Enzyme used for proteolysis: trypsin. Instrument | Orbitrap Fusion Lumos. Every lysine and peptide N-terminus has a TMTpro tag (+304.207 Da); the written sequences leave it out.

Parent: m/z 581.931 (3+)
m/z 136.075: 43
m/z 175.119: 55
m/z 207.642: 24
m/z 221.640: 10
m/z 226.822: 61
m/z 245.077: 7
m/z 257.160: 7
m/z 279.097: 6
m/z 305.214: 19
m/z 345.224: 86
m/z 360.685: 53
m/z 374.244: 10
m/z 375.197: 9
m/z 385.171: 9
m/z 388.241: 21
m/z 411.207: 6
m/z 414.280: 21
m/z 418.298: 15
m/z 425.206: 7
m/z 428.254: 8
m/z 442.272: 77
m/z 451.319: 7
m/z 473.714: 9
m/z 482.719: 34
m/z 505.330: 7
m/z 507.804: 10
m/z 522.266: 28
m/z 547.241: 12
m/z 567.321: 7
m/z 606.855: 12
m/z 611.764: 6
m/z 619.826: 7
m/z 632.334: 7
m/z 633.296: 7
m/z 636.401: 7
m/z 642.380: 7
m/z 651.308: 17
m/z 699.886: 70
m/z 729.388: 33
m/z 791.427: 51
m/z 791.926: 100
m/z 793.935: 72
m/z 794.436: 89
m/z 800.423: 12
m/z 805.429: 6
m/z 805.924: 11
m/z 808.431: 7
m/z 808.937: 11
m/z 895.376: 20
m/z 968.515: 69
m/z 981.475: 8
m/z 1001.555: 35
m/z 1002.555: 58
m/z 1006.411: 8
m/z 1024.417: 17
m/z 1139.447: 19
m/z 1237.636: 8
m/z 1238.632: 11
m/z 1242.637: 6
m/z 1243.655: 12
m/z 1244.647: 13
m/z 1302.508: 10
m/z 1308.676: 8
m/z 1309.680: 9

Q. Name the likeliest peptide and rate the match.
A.
- HYDEDEEFAER [99%]

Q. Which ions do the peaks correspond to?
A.
136.075,immonium Y
175.119,y1
221.640,b1++
305.214,intact tag
360.685,b3++
375.197,y3
414.280,a1
425.206,b4++
442.272,b1
473.714,b5-H2O++
482.719,b5++
522.266,y4
547.241,b6++
611.764,b7++
633.296,y5-H2O
651.308,y5
895.376,y7
1006.411,y8-H2O
1024.417,y8
1139.447,y9
1302.508,y10
Looks chimeric with: ISNRPAAPTADAVR (3+), giving y3 345.224, b2 505.330, y6 632.334, y7 729.388, y8 800.423, y10 968.515